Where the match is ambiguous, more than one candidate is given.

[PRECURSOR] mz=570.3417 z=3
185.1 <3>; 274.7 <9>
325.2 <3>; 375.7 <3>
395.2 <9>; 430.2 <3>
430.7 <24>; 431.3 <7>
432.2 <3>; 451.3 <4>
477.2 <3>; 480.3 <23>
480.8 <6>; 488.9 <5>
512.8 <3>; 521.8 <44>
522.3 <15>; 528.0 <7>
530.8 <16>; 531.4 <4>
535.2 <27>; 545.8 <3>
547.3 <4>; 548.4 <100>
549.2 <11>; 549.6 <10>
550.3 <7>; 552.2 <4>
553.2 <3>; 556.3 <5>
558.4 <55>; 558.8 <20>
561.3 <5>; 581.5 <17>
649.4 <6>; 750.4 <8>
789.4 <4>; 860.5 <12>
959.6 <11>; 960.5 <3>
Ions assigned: y1 +K[TMTpro] at 451.3, y2 +P at 548.4, y2^2+ at 274.7, y3 +T at 649.4, y3^2+ at 325.2, y4 +T at 750.4, y4^2+ at 375.7, b5 at 789.4, b5^2+ at 395.2, b6 +A at 860.5, b6^2+ at 430.7, b7 +V at 959.6, b7^2+ at 480.3, b8^2+ +T at 530.8, b9^2+ +T at 581.5, b8-H2O^2+ at 521.8, b7 M+1 at 960.5
Best match: [TMTpro]-ALNADAVTTPK[TMTpro]
Probability: 0.99
Elemental formula: C63[13C]14H131N15[15N]4O23
Calculated mass: 1708.0016 Da
Share of listed intensity explained: 58%
Bond coverage: 6 of 10
Order taken from the database: A1-D5

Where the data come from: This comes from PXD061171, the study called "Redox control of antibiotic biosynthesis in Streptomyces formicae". The analysed material came from Streptomyces formicae. Conditions of this sample: material: whole-cell biomass; medium: SFM agar; time: 5 days growth. Protease for the digest: trypsin. Mass spectrometer Orbitrap Eclipse, fragmentation CID. Fragment masses are of low resolution, good to about 0.5 m/z.